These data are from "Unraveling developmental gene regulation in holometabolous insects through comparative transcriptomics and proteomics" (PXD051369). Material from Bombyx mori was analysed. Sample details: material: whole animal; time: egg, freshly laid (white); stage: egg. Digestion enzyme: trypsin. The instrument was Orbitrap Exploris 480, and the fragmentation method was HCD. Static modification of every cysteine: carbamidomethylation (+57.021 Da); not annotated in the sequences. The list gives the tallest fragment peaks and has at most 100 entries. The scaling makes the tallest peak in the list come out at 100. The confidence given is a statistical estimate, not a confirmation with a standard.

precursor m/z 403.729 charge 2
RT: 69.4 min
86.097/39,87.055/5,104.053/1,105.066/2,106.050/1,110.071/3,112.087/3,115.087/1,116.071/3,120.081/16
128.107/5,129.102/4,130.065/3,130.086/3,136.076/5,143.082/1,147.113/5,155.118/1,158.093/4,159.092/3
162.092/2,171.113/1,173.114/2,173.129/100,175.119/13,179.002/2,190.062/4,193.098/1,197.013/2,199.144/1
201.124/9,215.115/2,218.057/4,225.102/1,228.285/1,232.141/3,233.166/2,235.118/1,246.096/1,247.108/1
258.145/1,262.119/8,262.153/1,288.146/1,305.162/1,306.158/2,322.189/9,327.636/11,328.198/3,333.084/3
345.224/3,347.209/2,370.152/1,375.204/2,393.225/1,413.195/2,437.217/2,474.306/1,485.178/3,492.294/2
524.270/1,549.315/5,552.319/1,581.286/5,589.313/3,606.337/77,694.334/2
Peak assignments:
| m/z | ion |
|---|---|
| 175.119 | y1 +R |
| 232.141 | y2 +G |
| 345.224 | y3 +L |
| 492.294 | y4 +F |
| 549.315 | y5 +G |
| 606.337 | y6 +G |
| 201.124 | b2 +SI |
| 258.145 | b3 +G |
| 158.093 | y1-NH3 |
| 215.115 | y2-NH3 |
| 328.198 | y3-NH3 |
| 589.313 | y6-NH3 |
| 173.129 | a2 |
| 171.113 | int(IG) |
| 262.119 | int(GGF) |
| 375.204 | int(IGGF) |
| 86.097 | imm. L/I |
| 112.087 | imm. R-NH3 |
| 120.081 | imm. F |
Likeliest peptide: SIGGFLGR (prob. 0.99)
Mods: none
Formula: C36H59N11O10
Matched intensity: 70%
Bond coverage: 6 of 7
Protein: Glucose-methanol-choline oxidoreductase N-terminal domain-containing protein (A0A8R2R6N7)
Residues: 512-519
Organism: Bombyx mori